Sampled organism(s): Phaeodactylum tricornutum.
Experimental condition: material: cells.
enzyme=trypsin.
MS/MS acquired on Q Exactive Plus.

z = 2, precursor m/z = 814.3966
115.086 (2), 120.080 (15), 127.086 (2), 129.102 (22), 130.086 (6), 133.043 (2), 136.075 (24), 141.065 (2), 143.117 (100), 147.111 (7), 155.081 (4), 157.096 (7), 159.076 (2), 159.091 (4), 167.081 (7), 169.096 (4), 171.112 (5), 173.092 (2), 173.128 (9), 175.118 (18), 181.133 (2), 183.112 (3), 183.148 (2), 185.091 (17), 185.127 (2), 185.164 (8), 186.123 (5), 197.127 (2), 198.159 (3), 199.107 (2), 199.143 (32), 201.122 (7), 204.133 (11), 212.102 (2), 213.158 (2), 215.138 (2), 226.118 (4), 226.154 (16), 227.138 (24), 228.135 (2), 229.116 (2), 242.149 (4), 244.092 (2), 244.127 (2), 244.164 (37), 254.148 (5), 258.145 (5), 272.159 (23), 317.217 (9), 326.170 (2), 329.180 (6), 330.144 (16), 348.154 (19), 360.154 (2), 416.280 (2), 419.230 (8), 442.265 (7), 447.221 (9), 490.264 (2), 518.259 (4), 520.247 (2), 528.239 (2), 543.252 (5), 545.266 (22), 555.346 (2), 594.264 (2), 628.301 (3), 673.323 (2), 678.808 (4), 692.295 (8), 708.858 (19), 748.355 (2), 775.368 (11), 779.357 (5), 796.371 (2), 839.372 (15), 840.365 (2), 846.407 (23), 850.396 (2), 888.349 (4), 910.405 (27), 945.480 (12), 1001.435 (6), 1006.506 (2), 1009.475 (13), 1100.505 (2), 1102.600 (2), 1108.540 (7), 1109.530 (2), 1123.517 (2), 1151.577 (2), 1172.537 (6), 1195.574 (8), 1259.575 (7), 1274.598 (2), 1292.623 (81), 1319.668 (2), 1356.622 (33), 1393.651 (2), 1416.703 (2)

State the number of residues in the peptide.
14 residues in total.

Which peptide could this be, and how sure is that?
(cam)-ITPSYVAFM(ox)PSGER
Confidence: 85%

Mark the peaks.
mz,ion
120.080,imm. F
136.075,imm. Y
143.117,a1
171.112,b1
175.118,y1
244.164,a2
254.148,b2-H2O
272.159,b2
330.144,int PSY-H2O
348.154,int PSY
447.221,int PSYV
518.259,int PSYVA
528.239,y5-NH3
545.266,y5
628.301,y6-CH4SO
678.808,y12^2+
692.295,y6
775.368,y7-CH4SO
839.372,y7
846.407,y8-CH4SO
910.405,y8
945.480,y9-CH4SO
1009.475,y9
1108.540,y10-CH4SO
1172.537,y10
1195.574,y11-CH4SO
1259.575,y11
1292.623,y12-CH4SO
1356.622,y12

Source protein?
BiP (Q41074), residues 64 to 77.

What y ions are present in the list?
y1, y5, y6, y7, y8, y9, y10, y11 and y12.